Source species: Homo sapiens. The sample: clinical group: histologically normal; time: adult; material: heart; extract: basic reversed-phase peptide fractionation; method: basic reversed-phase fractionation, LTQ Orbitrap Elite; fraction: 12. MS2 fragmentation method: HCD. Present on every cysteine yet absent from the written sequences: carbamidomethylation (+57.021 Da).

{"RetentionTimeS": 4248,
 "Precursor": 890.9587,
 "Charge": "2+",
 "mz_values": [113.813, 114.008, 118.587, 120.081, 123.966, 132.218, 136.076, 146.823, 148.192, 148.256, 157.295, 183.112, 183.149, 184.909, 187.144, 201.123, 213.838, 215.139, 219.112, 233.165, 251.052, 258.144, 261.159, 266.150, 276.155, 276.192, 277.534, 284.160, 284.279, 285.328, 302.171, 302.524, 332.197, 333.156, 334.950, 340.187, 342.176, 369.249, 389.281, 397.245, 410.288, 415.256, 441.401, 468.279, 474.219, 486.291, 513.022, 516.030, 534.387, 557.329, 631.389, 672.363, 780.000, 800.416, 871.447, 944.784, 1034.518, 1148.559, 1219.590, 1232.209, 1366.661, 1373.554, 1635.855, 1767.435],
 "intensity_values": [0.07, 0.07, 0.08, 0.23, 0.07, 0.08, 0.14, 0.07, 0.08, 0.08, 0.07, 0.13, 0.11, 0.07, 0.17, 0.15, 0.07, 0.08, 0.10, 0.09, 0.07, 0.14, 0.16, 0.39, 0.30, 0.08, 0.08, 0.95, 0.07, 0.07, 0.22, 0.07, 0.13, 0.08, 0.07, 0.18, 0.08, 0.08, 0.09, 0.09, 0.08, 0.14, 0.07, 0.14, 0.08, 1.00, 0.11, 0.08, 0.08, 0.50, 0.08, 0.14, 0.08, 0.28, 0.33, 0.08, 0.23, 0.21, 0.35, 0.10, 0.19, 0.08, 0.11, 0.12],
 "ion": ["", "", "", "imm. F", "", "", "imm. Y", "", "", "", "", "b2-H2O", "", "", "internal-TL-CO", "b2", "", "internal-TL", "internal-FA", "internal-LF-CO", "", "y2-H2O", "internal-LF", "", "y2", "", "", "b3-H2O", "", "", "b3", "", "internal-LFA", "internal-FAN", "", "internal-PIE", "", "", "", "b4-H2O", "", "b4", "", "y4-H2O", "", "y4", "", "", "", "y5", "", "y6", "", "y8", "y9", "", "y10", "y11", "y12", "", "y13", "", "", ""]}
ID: LSTLFANYAGADAPIEK (prob. 99%)
Chemical formula: C81H125N19O26; Monoisotopic mass: 1779.9043 Da; Backbone bonds with an ion: 12 of 16; Protein: Myosin-7 (MYH7, P12883); Position in protein: 617-633; Organism: Homo sapiens; Precursor neutral mass: 1779.903 Da; Order not shown by the fragments: L1-S2, G10-A11, P14-I15, E16-K17